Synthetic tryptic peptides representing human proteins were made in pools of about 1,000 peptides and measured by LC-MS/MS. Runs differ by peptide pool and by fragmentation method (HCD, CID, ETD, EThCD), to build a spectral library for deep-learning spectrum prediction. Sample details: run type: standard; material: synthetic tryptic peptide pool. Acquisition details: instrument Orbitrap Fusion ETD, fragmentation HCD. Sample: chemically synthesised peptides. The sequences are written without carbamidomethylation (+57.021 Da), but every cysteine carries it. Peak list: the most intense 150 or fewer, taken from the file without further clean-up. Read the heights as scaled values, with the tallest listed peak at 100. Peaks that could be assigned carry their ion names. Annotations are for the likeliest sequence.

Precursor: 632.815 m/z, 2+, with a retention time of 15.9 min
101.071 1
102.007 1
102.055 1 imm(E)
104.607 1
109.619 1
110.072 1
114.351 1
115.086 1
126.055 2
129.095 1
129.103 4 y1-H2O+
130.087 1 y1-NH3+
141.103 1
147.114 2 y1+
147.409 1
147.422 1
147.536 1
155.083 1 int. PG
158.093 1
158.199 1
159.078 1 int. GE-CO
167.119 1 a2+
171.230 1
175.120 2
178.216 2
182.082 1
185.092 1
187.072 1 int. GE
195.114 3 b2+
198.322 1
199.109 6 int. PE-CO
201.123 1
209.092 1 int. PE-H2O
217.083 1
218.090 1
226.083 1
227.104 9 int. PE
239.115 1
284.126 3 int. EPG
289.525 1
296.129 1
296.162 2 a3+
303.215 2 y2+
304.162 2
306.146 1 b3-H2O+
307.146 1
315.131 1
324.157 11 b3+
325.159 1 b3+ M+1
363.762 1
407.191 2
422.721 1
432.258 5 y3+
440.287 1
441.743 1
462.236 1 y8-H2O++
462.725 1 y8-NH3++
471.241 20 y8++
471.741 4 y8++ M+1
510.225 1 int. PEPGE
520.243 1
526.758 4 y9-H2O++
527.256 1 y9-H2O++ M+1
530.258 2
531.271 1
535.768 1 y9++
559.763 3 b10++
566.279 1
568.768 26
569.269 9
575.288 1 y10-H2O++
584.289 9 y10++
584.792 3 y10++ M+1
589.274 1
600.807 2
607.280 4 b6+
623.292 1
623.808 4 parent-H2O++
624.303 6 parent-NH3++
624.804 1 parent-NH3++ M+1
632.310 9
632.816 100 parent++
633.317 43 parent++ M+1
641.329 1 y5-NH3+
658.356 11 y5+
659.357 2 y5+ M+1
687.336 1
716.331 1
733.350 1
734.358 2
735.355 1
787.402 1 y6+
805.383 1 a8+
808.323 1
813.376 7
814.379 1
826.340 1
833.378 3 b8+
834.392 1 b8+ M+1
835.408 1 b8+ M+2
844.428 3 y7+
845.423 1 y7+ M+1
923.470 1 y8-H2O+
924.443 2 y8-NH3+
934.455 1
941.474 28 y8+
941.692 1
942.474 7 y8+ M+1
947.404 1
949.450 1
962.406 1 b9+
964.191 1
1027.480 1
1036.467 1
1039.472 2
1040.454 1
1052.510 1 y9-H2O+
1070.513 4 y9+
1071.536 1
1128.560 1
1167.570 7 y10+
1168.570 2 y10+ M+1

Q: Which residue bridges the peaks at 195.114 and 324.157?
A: Observed 129.043, residue mass 129.043, matched to glutamate (E).

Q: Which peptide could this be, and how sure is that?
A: PPEPGEPEERK
Conf.: almost certain, 99%

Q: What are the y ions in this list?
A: y1, y2, y3, y5, y6, y7, y8, y9 and y10.

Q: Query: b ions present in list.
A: b2, b3, b6, b8, b9 and b10.

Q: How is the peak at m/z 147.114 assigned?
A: The peak at m/z 147.114 is assigned to y1+, which represents the last residue (K), charge 1+.